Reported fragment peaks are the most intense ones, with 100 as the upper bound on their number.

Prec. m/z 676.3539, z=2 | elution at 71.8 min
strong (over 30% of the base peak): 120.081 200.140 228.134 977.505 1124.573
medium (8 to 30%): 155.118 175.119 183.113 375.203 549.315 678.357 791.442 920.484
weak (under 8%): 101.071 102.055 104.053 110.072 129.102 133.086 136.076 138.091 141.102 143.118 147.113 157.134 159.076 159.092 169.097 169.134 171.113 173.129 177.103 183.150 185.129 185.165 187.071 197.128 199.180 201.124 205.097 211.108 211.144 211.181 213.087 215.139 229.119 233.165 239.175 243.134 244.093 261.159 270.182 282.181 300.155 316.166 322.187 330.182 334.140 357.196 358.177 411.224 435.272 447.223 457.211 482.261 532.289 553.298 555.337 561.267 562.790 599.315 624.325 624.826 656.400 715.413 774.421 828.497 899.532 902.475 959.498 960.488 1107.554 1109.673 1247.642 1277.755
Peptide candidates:
- NLFGELENLFR (99%)
PTMs: none
Chemical formula: C62H94N16O18
Monoisotopic mass: 1350.6932 Da
Share of listed intensity explained: 77%
Bonds covered: 9 of 10
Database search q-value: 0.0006
Protein: Phosphoribulokinase, chromosomal (cfxP, P19923)
Residues: 75-85
Organism: Cupriavidus necator
Neutral mass: 1350.693 Da
Termini: one end was not made by the enzyme
Stretches of unproven order: N1-L2
Fragment assignments: immonium E = 102.055 | immonium F = 120.081 | int(GE-CO) = 159.076 | y1+ = 175.119 | int(FG-CO) = 177.103 | int(GE) = 187.071 | a2+ = 200.140 | int(FG) = 205.097 | b2-NH3+ = 211.108 | int(EL-CO) = 215.139 | b2+ = 228.134 | int(LF-CO) = 233.165 | int(EL) = 243.134 | int(EN) = 244.093 | int(LF) = 261.159 | int(GEL) = 300.155 | y2+ = 322.187 | int(FGE) = 334.140 | b3-H2O+ = 357.196 | b3-NH3+ = 358.177 | b3+ = 375.203 | y3+ = 435.272 | int(LFGE) = 447.223 | y4-NH3+ = 532.289 | y4+ = 549.315 | b5+ = 561.267 | y9++ = 562.790 | y5+ = 678.357 | y6-NH3+ = 774.421 | y6+ = 791.442 | y7-H2O+ = 902.475 | y7+ = 920.484 | y8-H2O+ = 959.498 | y8-NH3+ = 960.488 | y8+ = 977.505 | y9-NH3+ = 1107.554 | y9+ = 1124.573

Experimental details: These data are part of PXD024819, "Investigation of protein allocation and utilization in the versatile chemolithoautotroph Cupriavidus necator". The analysed material came from Cupriavidus necator H16. Conditions of this sample: strain: H16 (DSM 428); genome: GCA_000009285.2; material: whole cells; setting: chemostat steady state; medium: minimal medium, ammonium limitation (fructose carbon source); dilution rate: 0.20 per hour. Digestion: trypsin. How were the spectra acquired? On Q Exactive HF, using HCD.